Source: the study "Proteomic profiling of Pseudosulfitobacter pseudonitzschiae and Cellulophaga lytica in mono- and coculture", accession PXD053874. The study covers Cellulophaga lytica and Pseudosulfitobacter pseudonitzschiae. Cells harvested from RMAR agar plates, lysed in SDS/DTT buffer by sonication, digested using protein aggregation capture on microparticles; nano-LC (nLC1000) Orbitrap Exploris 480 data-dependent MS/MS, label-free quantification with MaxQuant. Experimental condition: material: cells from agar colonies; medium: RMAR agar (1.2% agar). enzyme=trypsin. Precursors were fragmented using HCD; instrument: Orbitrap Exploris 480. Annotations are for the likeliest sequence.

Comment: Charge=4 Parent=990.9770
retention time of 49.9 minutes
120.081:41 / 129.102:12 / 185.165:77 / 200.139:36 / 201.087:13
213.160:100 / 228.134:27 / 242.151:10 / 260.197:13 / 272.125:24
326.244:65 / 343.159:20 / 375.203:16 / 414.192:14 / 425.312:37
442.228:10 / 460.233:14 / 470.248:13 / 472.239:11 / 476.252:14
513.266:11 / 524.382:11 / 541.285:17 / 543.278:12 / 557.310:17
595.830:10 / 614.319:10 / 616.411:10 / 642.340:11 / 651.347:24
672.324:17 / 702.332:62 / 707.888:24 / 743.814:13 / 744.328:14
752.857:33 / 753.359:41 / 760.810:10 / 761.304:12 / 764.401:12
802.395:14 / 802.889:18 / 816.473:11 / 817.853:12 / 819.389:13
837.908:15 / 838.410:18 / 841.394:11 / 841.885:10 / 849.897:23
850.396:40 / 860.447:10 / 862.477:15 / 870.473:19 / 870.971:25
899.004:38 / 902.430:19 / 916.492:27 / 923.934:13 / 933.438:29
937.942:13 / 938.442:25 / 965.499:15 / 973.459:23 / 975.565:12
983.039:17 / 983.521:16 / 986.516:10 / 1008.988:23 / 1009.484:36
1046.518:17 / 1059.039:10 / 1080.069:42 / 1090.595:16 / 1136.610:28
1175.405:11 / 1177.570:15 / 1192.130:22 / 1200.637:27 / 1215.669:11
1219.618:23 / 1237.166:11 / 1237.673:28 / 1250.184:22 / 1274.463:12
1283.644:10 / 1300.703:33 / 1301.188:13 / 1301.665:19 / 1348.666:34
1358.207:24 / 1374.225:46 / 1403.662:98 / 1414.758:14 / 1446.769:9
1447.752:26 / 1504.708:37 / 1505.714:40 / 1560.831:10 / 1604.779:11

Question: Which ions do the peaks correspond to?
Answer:
120.08,F immonium
185.17,a2
200.14,internal IN-CO
201.09,internal AE
213.16,b2
228.13,internal IN
242.15,internal VAA
272.13,internal AAE
326.24,b3
343.16,internal AAAE
375.20,internal INF
425.31,b4
470.25,y4
524.38,b5
541.29,y5
672.32,y6
702.33,y12(2+)
752.86,y13(2+)
753.36,y13(2+) M+1
802.40,y14(2+)
802.89,y14(2+) M+1
819.39,y7
837.91,y15(2+)
838.41,y15(2+) M+1
841.39,b15-NH3(2+)
849.90,b15(2+)
850.40,b15(2+) M+1
902.43,y16(2+)
933.44,y8
937.94,y17(2+)
938.44,y17(2+) M+1
973.46,y18(2+)
1008.99,y19(2+)
1009.48,y19(2+) M+1
1046.52,y9
1136.61,b10-H2O
1177.57,y10
1283.64,b11
1403.66,y12
1504.71,y13
1505.71,b28-H2O(2+)

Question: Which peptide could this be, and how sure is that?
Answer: VIIVVDDEDRENEGDFVAAAEAVTPEMINFMATHGR [very high]